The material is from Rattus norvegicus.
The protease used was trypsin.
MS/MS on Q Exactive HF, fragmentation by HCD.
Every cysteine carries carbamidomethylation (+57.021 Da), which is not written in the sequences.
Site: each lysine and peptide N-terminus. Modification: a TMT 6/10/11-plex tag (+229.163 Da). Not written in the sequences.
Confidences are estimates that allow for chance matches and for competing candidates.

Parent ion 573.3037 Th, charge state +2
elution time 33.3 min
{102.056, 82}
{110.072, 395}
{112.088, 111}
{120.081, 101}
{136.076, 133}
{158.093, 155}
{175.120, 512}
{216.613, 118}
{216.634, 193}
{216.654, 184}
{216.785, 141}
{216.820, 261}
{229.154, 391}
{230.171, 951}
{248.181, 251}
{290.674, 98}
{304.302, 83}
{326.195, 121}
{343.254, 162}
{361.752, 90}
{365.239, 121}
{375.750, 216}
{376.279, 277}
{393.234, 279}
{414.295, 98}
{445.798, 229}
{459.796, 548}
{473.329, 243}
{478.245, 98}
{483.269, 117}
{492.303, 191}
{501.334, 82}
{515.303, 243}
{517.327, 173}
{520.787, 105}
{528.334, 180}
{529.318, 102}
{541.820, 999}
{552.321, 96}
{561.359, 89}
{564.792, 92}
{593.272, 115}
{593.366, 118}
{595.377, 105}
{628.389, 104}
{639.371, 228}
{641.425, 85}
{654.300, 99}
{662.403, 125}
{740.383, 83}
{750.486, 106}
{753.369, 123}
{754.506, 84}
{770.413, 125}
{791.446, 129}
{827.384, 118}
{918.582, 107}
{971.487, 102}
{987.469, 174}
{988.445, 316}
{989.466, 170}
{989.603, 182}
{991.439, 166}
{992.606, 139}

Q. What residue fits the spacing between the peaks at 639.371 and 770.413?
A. Observed 131.042, residue mass 131.040, matched to methionine (M).

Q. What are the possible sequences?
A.
- YVFMSNR, 98%

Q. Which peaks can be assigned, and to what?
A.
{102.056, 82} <?>
{110.072, 395} <?>
{112.088, 111} <immonium R-NH3>
{120.081, 101} <immonium F>
{136.076, 133} <immonium Y>
{158.093, 155} <y1-NH3>
{175.120, 512} <y1>
{216.613, 118} <?>
{216.634, 193} <?>
{216.654, 184} <?>
{216.785, 141} <?>
{216.820, 261} <?>
{229.154, 391} <?>
{230.171, 951} <cleaved tag>
{248.181, 251} <?>
{290.674, 98} <?>
{304.302, 83} <?>
{326.195, 121} <?>
{343.254, 162} <?>
{361.752, 90} <?>
{365.239, 121} <a1>
{375.750, 216} <?>
{376.279, 277} <?>
{393.234, 279} <b1>
{414.295, 98} <?>
{445.798, 229} <?>
{459.796, 548} <?>
{473.329, 243} <?>
{478.245, 98} <?>
{483.269, 117} <?>
{492.303, 191} <b2>
{501.334, 82} <?>
{515.303, 243} <?>
{517.327, 173} <?>
{520.787, 105} <?>
{528.334, 180} <?>
{529.318, 102} <?>
{541.820, 999} <?>
{552.321, 96} <?>
{561.359, 89} <?>
{564.792, 92} <prec-NH3++>
{593.272, 115} <?>
{593.366, 118} <?>
{595.377, 105} <?>
{628.389, 104} <?>
{639.371, 228} <b3>
{641.425, 85} <?>
{654.300, 99} <y5>
{662.403, 125} <?>
{740.383, 83} <?>
{750.486, 106} <?>
{753.369, 123} <y6>
{754.506, 84} <?>
{770.413, 125} <b4>
{791.446, 129} <?>
{827.384, 118} <?>
{918.582, 107} <?>
{971.487, 102} <b6>
{987.469, 174} <?>
{988.445, 316} <?>
{989.466, 170} <?>
{989.603, 182} <?>
{991.439, 166} <?>
{992.606, 139} <?>